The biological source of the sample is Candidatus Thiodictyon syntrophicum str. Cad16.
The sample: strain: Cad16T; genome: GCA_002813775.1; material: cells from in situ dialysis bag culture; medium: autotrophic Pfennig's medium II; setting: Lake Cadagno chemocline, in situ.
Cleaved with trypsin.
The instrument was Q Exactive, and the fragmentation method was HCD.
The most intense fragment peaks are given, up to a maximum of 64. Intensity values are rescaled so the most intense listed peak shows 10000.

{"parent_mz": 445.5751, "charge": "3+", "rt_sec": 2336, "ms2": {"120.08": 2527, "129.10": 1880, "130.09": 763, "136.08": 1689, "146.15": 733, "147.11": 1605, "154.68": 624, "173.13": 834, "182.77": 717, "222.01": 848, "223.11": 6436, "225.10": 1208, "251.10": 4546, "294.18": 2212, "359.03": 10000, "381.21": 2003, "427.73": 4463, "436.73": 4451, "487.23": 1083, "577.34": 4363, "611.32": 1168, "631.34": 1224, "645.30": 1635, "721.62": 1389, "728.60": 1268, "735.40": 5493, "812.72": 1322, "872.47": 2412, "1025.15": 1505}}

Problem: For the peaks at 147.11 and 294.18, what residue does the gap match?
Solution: Spacing 147.07 -> phenylalanine (F), residue mass 147.07.

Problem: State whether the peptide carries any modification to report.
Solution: No reportable modification.

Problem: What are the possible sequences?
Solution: ISYVHSAPVSFK (99%)

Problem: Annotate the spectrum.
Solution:
120.08,imm. F
129.10,y1-H2O+
130.09,y1-NH3+
136.08,imm. Y
147.11,y1+
173.13,a2+
223.11,internal SY-CO
225.10,internal HS
251.10,internal SY
294.18,y2+
381.21,y3+
427.73,y8-H2O++
436.73,y8++
487.23,internal SYVH
577.34,y5+
611.32,y11++
631.34,y6-NH3+
735.40,y7+
872.47,y8+

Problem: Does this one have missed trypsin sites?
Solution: No missed cleavages.